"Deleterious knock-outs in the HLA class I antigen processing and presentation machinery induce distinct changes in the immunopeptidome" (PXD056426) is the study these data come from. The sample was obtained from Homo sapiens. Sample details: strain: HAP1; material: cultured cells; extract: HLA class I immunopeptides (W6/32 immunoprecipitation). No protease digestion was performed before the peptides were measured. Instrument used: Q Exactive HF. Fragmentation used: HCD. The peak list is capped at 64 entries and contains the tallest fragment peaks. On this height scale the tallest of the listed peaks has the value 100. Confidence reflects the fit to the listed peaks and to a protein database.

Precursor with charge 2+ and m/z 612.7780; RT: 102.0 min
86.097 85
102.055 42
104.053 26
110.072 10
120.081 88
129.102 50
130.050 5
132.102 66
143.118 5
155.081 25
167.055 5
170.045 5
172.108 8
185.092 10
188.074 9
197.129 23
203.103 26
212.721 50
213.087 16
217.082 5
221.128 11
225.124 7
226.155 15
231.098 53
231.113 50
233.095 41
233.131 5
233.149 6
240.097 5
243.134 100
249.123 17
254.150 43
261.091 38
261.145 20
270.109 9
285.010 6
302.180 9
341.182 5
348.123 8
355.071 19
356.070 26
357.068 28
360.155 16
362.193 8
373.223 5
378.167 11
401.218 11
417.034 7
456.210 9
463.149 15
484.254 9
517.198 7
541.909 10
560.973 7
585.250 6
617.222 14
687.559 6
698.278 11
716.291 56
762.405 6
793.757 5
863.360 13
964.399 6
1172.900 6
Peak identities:
y1 +L: 132.102
y2 +E: 261.145
y3 +T: 362.193
y7: 762.405
b2 +ME: 261.091
b3 +S: 348.123
b4 +D: 463.149
b6 +PG: 617.222
b7 +V: 716.291
b8 +F: 863.360
b9 +T: 964.399
y2-H2O: 243.134
b7-H2O: 698.278
a2: 233.095
internal-PG: 155.081
internal-DP-CO: 185.092
internal-TE-CO: 203.103
internal-DP: 213.087
internal-ES: 217.082
internal-FT-CO: 221.128
internal-TE: 231.098
internal-FT-H2O: 231.113
internal-FT: 249.123
internal-PGV: 254.150
internal-DPG: 270.109
internal-FTE-H2O: 360.155
internal-FTE: 378.167
internal-PGVF: 401.218
imm(L/I): 86.097
imm(E): 102.055
imm(M): 104.053
imm(F): 120.081
Shortlist:
1) MESDPGVFTEL - confident
Molecular formula: C53H81N11O20S; Precursor error: +2.8 ppm; Share of listed intensity explained: 71%; Cleavages seen: 8 of 10; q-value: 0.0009; Taxon: Homo sapiens; Neutral mass: 1223.541 Da